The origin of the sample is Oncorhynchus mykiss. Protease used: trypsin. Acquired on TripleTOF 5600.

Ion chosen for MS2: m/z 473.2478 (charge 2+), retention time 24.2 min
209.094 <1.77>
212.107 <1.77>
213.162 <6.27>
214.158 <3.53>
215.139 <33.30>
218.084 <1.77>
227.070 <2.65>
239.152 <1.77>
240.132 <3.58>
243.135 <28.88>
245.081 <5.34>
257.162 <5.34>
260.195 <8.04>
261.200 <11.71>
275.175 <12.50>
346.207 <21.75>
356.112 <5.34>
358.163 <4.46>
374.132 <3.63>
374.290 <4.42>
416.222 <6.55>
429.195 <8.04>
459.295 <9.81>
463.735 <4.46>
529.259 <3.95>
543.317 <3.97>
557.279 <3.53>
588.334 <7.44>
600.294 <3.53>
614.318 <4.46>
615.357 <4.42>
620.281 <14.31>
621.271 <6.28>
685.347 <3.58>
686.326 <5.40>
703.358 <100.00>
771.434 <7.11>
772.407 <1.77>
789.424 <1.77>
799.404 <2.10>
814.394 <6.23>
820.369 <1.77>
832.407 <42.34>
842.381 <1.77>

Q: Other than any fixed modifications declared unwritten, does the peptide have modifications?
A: Modifications to report: none.

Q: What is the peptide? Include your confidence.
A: LEDEIAQK (prob. 99%)

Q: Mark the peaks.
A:
m/z 215.14: a2+
m/z 243.14: b2+
m/z 257.16: y2-H2O+
m/z 275.18: y2+
m/z 346.21: y3+
m/z 358.16: b3+
m/z 459.30: y4+
m/z 588.33: y5+
m/z 600.29: b5+
m/z 685.35: y6-H2O+
m/z 686.33: y6-NH3+
m/z 703.36: y6+
m/z 814.39: y7-H2O+
m/z 832.41: y7+

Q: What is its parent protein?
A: Myosin motor domain-containing protein (GSONMT00044898001, A0A060XRT7), residues 985 to 992.

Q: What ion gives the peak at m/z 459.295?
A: The signal at m/z 459.295 is annotated y4+: the last 4 residues (IAQK), charge 1+.

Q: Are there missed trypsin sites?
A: Zero.